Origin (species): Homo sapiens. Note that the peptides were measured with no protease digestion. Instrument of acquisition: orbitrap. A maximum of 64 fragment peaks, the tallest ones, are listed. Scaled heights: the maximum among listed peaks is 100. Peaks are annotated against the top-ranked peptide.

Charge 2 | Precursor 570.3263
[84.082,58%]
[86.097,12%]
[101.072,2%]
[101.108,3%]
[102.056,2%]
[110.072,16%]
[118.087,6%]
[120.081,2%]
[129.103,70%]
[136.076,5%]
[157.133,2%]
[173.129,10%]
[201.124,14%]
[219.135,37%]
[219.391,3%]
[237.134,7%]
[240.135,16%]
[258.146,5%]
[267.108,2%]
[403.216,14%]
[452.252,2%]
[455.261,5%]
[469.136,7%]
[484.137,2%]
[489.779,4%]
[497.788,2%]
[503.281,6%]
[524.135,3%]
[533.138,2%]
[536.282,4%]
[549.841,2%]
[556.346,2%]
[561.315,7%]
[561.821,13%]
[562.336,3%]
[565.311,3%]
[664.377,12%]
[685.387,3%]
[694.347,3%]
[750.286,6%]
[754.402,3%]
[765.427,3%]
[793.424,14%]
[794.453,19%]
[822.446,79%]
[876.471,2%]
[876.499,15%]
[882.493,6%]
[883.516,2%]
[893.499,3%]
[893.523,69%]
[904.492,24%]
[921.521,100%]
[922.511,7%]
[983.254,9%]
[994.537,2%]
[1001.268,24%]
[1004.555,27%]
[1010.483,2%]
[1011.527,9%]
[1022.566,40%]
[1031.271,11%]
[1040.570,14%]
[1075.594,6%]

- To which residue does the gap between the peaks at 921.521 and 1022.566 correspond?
  The residue matching the gap of 101.045 is threonine (T), residue mass 101.048.

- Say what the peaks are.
  84.082: immonium K-17, 86.097: immonium L/I, 101.108: a1, 102.056: immonium E, 110.072: immonium H, 118.087: y1, 201.124: y2-18, 219.135: y2, 237.134: int. HV, 240.135: b2-18, 258.146: b2, 267.108: int. EH, 403.216: b7-17(2+), 452.252: b8-18(2+), 455.261: y4, 503.281: b9-17(2+), 556.346: b5, 561.315: prec-18(2+), 561.821: prec-17(2+), 685.387: b6, 754.402: y7, 794.453: a7, 822.446: b7, 882.493: y8, 893.523: a8, 904.492: b8-17, 921.521: b8, 994.537: y9-17, 1004.555: b9-18, 1011.527: y9, 1022.566: b9

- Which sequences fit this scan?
  KEKGLEHVTV
Reliability: 99%
Lower-ranked matches: none close

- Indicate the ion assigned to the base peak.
  At m/z 921.521 the ion is b8, which denotes the first 8 residues (KEKGLEHV), charge 1+.

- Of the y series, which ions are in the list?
  y1, y2, y4, y7, y8 and y9.